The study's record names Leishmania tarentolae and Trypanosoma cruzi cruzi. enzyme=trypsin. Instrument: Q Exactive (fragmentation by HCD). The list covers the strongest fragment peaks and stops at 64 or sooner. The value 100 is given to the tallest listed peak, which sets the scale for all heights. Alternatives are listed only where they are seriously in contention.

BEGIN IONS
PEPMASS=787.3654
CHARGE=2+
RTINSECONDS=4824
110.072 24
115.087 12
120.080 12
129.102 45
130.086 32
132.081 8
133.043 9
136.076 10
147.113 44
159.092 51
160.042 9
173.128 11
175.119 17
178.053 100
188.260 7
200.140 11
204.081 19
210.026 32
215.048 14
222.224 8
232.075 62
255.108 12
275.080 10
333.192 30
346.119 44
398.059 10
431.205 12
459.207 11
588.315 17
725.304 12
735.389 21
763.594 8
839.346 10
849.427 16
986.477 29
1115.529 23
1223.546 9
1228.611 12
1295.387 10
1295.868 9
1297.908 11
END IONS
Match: AC[Carbamidomethyl]NIEHNFGPTWK
Confidence: almost certain
Alternative assignments: none
PTMs: carbamidomethylation on C2 | Calculated mass: 1572.7143 Da | Precursor mass error: +1.2 ppm | Share of listed intensity explained: 64% | Protein: Uncharacterized protein (LtaPh_3645900, A0A640KVH9) | Precursor neutral mass: 1572.716 Da | Residues whose order the peaks leave open: A1-C2, G9-T11
Annotation: 110.072 [imm. H] | 120.080 [imm. F] | 129.102 [y1-H2O] | 130.086 [y1-NH3] | 133.043 [imm. C(cam)] | 147.113 [y1] | 159.092 [imm. W] | 204.081 [a2] | 232.075 [b2] | 275.080 [int. C[Carbamidomethyl]N] | 333.192 [y2] | 346.119 [b3] | 431.205 [a4] | 459.207 [b4] | 588.315 [y5] | 725.304 [b6] | 735.389 [y6] | 839.346 [b7] | 849.427 [y7] | 986.477 [y8] | 1115.529 [y9] | 1228.611 [y10]